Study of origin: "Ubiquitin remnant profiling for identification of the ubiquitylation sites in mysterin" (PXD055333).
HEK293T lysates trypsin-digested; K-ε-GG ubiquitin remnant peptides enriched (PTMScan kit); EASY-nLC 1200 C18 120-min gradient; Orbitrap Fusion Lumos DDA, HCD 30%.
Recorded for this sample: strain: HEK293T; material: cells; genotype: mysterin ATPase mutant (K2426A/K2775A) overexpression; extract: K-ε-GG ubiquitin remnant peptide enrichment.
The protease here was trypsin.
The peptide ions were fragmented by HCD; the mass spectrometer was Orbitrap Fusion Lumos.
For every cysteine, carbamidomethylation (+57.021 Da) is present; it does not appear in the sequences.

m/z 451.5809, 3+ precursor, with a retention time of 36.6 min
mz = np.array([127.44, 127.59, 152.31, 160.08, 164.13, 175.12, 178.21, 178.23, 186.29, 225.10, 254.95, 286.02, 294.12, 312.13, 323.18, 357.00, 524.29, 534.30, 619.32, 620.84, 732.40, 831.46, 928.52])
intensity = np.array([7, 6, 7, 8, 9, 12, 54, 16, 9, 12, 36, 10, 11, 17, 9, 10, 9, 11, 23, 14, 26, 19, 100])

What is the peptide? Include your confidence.
1. LSSHPVLSK[GG]DR, probability 99%

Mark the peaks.
175.12: y1
619.32: y4
732.40: y5
831.46: y6
928.52: y7
524.29: y8-H2O++
225.10: SH internal
294.12: SSH-H2O internal
312.13: SSH internal

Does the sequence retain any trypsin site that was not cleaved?
Zero missed sites.

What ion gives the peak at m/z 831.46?
m/z 831.46 corresponds to y6, i.e. the last 6 residues (VLSKDR), charge 1+.

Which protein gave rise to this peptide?
Sorting nexin-5 (SNX5, Q9Y5X3), residues 150 to 160.

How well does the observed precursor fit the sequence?
Error in ppm: 0.0 (calculated m/z 451.5809).